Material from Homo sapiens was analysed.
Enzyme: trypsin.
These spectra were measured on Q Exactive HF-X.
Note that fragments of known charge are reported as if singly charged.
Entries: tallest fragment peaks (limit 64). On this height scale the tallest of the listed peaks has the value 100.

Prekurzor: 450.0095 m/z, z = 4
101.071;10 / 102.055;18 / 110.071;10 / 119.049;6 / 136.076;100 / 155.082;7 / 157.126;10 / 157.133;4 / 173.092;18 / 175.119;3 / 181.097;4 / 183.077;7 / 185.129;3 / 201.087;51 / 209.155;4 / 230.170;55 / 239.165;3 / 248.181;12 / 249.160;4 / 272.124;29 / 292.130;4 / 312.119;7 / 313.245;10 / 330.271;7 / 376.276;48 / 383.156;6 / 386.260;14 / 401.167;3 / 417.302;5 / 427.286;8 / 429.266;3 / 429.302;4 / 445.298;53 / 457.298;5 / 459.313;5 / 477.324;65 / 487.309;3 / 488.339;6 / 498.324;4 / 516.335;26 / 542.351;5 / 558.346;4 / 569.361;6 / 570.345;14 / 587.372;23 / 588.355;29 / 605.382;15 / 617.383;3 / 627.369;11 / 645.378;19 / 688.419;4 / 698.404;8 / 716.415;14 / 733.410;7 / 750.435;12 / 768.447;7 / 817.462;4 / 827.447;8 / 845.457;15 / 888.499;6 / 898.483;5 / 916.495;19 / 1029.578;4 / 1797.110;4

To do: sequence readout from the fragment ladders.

The 4+ precursor at m/z 450.0095 corresponds to a neutral mass of 1796.009 Da.

y ladder (C-terminus first), start = water + proton (19.018):
y1 376.276: +357.258 = K(+229.16)
y2 477.324: +101.048 = T
y3 605.382: +128.058 = Q
y4 768.447: +163.065 = Y
Step from the last y ion to MH+: 1028.57 = unidentified residues

Starting from a proton (1.007), the b series reads from the N-terminus:
b2 445.298: +444.291 = a gap consistent with K(+229.16) + S
b3 516.335: +71.037 = A
b4 645.378: +129.043 = E
b5 716.415: +71.037 = A
b6 845.457: +129.042 = E
b7 916.495: +71.038 = A
b8 1029.578: +113.083 = L/I

Together the steps give (444.291 Da)AEAEALYQTK[TMT6plex], with each open stretch written as its mass. Any L could be I.

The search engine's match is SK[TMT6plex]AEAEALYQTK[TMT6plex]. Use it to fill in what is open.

444.291 = SK[TMT6plex] (calculated 444.290)
Its calculated mass is 1796.009 Da, and the precursor gives 1796.009.

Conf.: confident, 99%
Fragment annotation: y1 +K[TMT6plex] = 376.28 | y2 +T = 477.32 | y2²⁺ = 239.17 | y3 +Q = 605.38 | y4 +Y = 768.45 | b2 +SK[TMT6plex] = 445.30 | b3 +A = 516.34 | b4 +E = 645.38 | b5 +A = 716.42 | b6 +E = 845.46 | b7 +A = 916.50 | b8 +L = 1029.58 | y2-H2O = 459.31 | y3-H2O = 587.37 | y3-NH3 = 588.36 | y4-H2O = 750.44 | b2-H2O = 427.29 | b3-H2O = 498.32 | b4-H2O = 627.37 | b5-H2O = 698.40 | b6-H2O = 827.45 | b7-H2O = 898.48 | a2 = 417.30 | a3 = 488.34 | a4 = 617.38 | a5 = 688.42 | a6 = 817.46 | a7 = 888.50 | internal AL-CO = 157.13 | internal AE-CO = 173.09 | internal AE-H2O = 183.08 | internal AL = 185.13 | internal AE = 201.09 | internal AEA = 272.12 | internal YQ = 292.13 | internal AEAE = 401.17 | internal K[TMT6plex]A = 429.30 | internal K[TMT6plex]AE = 558.35 | imm(Q) = 101.07 | imm(E) = 102.06 | imm(Y) = 136.08 | whole tag = 230.17